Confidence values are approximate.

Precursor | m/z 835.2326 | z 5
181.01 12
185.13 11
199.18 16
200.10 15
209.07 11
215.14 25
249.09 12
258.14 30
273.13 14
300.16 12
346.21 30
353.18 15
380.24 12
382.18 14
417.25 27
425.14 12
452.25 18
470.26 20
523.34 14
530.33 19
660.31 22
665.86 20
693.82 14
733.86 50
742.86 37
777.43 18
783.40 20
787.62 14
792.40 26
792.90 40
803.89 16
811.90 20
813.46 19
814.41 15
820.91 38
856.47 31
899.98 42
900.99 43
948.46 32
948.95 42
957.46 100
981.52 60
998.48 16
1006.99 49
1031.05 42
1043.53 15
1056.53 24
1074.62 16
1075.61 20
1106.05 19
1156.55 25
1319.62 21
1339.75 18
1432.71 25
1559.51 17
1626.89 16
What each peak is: internal LA (185.13), internal QA (200.10), a2 (215.14), y2-NH3 (258.14), b3 (300.16), y3 (346.21), b4-H2O (353.18), y4 (417.25), b5-H2O (452.25), b5 (470.26), y5 (530.33), b14-H2O++ (733.86), b14++ (742.86), y14++ (777.43), b15-H2O++ (783.40), b15++ (792.40), b15++ isotope (792.90), b16-H2O++ (811.90), b16++ (820.91), y16++ (856.47), y17++ (899.98), b19-H2O++ (948.46), b19-NH3++ (948.95), b19++ (957.46), y18++ (981.52), b20-NH3++ (998.48), b20++ (1006.99), y19++ (1031.05), b21++ (1056.53), b22++ (1106.05)
Leading candidate: ELGAVIHQGHQAENVGASDVVVYSSAVRPESNVEILAAQK - strong, 90%
Modified residues: none | Chemical formula: C180H291N53O61 | Calculated mass: 4171.1298 Da | Error: -0.8 ppm | Share of listed intensity explained: 67% | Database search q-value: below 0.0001 | Source protein: UDP-N-acetylmuramate--L-alanine ligase (murC, Q8KGD5) | Protein positions: 52-91 | Protein's organism: Chlorobaculum tepidum

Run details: Sample origin: Chlorobaculum tepidum TLS. The sample: material: whole cell lysate; time: 40 hours post incubation. The proteins were cleaved with trypsin. How were the ions fragmented? By HCD.